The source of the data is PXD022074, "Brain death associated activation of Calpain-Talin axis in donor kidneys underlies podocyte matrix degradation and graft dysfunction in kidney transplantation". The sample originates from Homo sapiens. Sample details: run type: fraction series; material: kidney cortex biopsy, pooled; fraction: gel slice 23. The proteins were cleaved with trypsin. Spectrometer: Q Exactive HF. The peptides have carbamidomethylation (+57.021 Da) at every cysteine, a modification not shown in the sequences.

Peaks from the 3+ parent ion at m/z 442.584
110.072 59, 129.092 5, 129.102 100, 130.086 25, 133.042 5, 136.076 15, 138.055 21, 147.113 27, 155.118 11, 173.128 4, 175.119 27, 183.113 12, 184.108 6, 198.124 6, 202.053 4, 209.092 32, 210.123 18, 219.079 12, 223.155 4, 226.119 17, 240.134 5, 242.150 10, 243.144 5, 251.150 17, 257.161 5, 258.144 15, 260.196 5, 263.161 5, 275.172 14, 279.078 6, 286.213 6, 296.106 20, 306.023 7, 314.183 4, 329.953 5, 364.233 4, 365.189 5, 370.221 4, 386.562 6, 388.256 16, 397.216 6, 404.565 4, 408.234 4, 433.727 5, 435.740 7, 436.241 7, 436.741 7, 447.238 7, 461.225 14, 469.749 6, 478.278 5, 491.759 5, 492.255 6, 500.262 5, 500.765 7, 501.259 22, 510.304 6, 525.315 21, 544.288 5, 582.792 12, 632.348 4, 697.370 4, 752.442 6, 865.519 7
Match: NKAM[+15.9949]INLHIQK (very high)
Elemental formula: C57H100N18O16S
Calculated mass: 1324.7285 Da
Matched intensity: 47%
Bonds covered: 8 of 10
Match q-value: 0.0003
Source protein: CDGSH iron-sulfur domain-containing protein 1 (CISD1, Q9NZ45)
Protein positions: 41-51
Precursor neutral mass: 1324.730 Da
Labelled peaks: 147.113 (y1+), 275.172 (y2+), 388.256 (y3+), 525.315 (y4+), 263.161 (y4++), 752.442 (y6+), 865.519 (y7+), 243.144 (b2+), 314.183 (b3+), 469.749 (b8++), 129.102 (y1-H2O+), 130.086 (y1-NH3+), 257.161 (y2-H2O+), 258.144 (y2-NH3+), 226.119 (b2-NH3+), 397.216 (b4-CH4SO+), 510.304 (b5-CH4SO+), 364.233 (int LHI), 478.278 (int INLH), 110.072 (immonium H)